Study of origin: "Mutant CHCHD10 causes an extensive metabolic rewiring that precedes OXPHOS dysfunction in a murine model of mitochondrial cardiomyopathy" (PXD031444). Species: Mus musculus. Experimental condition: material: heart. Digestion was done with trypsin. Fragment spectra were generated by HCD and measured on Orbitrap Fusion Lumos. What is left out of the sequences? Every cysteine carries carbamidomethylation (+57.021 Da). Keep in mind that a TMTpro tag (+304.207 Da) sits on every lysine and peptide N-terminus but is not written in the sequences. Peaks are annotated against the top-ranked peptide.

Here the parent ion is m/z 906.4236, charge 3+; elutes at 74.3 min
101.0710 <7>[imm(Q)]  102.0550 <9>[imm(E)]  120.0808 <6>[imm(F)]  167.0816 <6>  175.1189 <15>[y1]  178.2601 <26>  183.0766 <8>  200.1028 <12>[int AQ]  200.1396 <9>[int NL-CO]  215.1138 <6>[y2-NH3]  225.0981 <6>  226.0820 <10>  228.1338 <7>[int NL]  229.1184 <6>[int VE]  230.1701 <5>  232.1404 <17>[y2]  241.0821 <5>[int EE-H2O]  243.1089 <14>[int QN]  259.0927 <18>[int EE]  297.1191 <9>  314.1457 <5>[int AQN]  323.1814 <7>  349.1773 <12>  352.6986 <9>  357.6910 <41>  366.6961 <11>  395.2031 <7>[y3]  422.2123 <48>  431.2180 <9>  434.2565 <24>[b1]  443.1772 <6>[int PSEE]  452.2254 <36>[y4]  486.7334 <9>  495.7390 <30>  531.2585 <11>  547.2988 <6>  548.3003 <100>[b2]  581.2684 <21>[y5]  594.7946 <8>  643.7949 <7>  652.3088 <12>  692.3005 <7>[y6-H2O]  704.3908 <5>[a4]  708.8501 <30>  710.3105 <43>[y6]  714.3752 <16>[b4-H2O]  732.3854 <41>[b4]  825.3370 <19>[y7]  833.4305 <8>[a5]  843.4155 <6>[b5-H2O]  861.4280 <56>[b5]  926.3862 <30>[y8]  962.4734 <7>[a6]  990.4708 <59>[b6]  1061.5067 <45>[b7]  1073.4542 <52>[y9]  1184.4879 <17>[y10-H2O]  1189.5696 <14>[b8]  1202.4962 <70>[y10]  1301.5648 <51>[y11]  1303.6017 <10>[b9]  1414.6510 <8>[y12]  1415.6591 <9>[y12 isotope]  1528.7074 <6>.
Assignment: ENPSEEAQNLVEFTDEEGYGR
Estimated confidence: 0.99
PTMs: only the fixed ones
Elemental formula: C109[13C]7H174N28[15N]2O45
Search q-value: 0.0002
Organism: Mus musculus
Neutral mass: 2716.249 Da
Residues whose order the peaks leave open: P3-S4